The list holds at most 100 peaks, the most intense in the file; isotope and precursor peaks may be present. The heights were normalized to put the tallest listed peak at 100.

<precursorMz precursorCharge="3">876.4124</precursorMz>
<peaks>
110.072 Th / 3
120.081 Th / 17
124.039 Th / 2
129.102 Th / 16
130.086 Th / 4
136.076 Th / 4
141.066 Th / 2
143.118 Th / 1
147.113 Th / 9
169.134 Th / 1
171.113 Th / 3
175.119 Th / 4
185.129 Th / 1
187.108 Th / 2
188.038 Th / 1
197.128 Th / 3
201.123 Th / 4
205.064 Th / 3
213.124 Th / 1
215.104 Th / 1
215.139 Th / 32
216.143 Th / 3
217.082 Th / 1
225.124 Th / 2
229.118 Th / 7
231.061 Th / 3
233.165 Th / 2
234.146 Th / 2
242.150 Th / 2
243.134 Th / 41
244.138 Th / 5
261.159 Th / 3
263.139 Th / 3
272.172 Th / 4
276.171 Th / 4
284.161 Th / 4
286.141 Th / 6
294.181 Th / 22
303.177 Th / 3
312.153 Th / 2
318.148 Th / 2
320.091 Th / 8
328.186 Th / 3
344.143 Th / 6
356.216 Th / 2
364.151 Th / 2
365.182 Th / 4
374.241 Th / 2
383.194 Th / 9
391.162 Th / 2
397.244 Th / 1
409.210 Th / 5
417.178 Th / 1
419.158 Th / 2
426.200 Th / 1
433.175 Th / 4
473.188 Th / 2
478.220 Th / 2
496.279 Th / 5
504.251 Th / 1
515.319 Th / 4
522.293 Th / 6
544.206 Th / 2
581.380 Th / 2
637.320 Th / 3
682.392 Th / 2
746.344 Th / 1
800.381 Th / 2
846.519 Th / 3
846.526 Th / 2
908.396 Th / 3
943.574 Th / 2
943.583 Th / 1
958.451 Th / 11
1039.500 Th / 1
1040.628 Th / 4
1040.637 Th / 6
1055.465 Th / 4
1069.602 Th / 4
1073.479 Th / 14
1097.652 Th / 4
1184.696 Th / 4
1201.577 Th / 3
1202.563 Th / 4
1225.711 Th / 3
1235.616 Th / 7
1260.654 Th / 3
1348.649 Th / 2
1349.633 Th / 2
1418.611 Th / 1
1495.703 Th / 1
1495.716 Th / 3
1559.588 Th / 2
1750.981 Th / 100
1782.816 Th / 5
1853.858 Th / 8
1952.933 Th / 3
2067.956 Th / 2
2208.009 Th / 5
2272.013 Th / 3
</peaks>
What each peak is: 147.11 y1 +K, 294.18 y2 +F, 409.21 y3 +D, 522.29 y4 +L, 637.32 y5 +D, 800.38 y6 +Y, 958.45 y8 +GT, 1073.48 y9 +N(deam), 1201.58 y10 +K, 1348.65 y11 +F, 1495.72 y12 +F, 1782.82 y15 +ASE, 1853.86 y16 +A, 1952.93 y17 +V, 2067.96 y18 +D, 2272.01 y20 +GM(ox), 243.13 b2 +IE, 356.22 b3 +I, 129.10 y1-H2O, 130.09 y1-NH3, 276.17 y2-H2O, 1055.47 y9-H2O, 2208.01 y20-CH4SO, 225.12 b2-H2O, 496.28 b5-CH4SO, 215.14 a2, 242.15 int VAA, 286.14 int DVA, 318.15 int IGM(ox), 320.09 int GM(ox)D, 344.14 int DLD, 364.15 int SEF, 419.16 int GM(ox)DV, 433.18 int IGM(ox)D, 120.08 immonium F, 136.08 immonium Y, 216.14 a2 M+1, 244.14 b2 M+1
Call: IEIGM(ox)DVAASEFFKN(deam)GTYDLDFK 99%
Modified residues: oxidation on M5 and deamidation on N15
Molecular formula: C119H175N25O40S
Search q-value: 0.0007
Precursor neutral mass: 2626.215 Da
Order taken from the database: I1-E2, G4-M5, A9-E11, G16-T17

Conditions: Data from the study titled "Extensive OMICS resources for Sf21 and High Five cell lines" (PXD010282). Species in the dataset: Spodoptera frugiperda and Trichoplusia ni. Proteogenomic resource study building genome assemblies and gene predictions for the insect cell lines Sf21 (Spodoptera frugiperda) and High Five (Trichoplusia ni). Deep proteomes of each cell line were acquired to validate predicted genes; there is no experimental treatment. Conditions of this sample: strain: Sf21; material: cells; extract: tryptic peptides, high pH reversed-phase prefractionated; method: MaxQuant Andromeda peak list, HCD FTMS. Digested with trypsin. Note that fragments of known charge are reported as if singly charged.